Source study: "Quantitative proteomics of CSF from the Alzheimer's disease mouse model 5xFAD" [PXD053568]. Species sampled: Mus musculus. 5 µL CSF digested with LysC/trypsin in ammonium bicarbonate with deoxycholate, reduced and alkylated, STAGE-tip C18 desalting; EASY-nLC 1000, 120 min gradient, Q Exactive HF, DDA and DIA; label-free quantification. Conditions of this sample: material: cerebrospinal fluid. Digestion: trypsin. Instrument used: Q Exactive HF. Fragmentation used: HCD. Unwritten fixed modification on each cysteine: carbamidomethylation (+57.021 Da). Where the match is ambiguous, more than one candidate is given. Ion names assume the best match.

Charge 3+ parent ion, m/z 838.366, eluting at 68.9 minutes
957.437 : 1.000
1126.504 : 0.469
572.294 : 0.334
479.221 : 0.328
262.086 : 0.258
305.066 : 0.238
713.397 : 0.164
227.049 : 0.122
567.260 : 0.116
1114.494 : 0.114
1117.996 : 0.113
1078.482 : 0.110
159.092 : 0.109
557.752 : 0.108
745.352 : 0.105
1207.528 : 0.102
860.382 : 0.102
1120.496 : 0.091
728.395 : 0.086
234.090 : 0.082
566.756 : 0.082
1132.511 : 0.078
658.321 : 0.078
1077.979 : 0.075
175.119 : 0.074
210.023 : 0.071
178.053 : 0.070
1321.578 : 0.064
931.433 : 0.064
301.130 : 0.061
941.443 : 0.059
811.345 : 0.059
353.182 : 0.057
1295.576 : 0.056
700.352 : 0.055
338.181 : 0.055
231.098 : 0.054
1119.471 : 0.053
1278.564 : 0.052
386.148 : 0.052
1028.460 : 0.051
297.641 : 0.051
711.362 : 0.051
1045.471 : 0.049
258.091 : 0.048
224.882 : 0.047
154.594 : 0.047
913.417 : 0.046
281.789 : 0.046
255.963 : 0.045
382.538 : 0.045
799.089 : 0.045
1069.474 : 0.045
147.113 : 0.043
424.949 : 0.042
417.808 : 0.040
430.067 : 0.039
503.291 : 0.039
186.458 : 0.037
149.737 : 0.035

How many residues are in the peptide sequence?
Its length is 21 residues.

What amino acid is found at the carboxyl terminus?
Arginine, written R.

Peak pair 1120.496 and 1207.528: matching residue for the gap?
The spacing comes out at 87.032. That corresponds to serine (S), residue mass 87.032.

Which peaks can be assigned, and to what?
mz,ion
175.119,y1
338.181,y2
572.294,y4
700.352,y5
860.382,y6
957.437,y7
479.221,y7 2+
1120.496,y8
1207.528,y9
1321.578,y10
1077.979,y18 2+
1126.504,y19 2+
262.086,b2
1069.474,y18-NH3 2+
1117.996,y19-NH3 2+
234.090,a2
258.091,internal-CP
301.130,internal-WN
353.182,internal-PPGT
386.148,internal-PCQ
159.092,immonium W
1078.482,y18 2+ isotope

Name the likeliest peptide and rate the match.
TCPPGTFSASWNSYPCQPHYR
ID confidence: very high
Competing matches: -